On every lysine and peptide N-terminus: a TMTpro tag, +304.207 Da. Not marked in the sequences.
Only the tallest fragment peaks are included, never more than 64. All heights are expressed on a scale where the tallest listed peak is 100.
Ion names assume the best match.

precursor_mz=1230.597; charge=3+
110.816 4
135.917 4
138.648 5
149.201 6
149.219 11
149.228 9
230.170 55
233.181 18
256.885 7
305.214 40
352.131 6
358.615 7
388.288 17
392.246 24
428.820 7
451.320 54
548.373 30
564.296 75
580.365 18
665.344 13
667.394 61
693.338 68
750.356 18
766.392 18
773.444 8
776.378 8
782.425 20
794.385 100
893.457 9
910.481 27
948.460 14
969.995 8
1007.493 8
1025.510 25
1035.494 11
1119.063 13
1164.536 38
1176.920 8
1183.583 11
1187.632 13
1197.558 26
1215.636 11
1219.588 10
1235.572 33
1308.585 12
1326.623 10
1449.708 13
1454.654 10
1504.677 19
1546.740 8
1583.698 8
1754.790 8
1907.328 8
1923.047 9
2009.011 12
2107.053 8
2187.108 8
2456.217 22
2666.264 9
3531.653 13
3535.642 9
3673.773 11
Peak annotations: whole tag (305.214), b1 (392.246), y1 (451.320), b3 (564.296), y2 (580.365), a4 (665.344), y3 (667.394), b4 (693.338), a5 (766.392), int. PGDKA (773.444), b5-H2O (776.378), y4 (782.425), b5 (794.385), y5-NH3 (893.457), y5 (910.481), b7 (948.460), y6-H2O (1007.493), y6 (1025.510), b8 (1035.494), b9 (1164.536), y8 (1197.558), y17-NH3++ (1219.588), b10 (1235.572), y9-NH3 (1308.585), y10 (1454.654), b13 (1504.677), y11 (1583.698)
Sequences that fit:
1) SGDETPGSEAPGDKAVEEQGDDQDSEK | secure, 99%
Molecular formula: C133[13C]21H244N34[15N]6O63; Monoisotopic mass: 3688.7646 Da; Protein match: Heterogeneous nuclear ribonucleoprotein U-like protein 2 (Hnrnpul2, Q00PI9); Residues: 159-185; Taxon: Mus musculus; Precursor neutral mass: 3688.769 Da; Order not shown by the fragments: G2-D3, P6-G7, P11-D13, K14-V16, E18-Q19, G20-D21

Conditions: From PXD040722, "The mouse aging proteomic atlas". The analysed material came from Mus musculus. Experimental condition: strain: C57BL/6J; genotype: wild type; mixed in run: ages 6, 15, 24 and 30 months. The enzyme used for digestion was trypsin. Spectra were acquired on Orbitrap Fusion Lumos.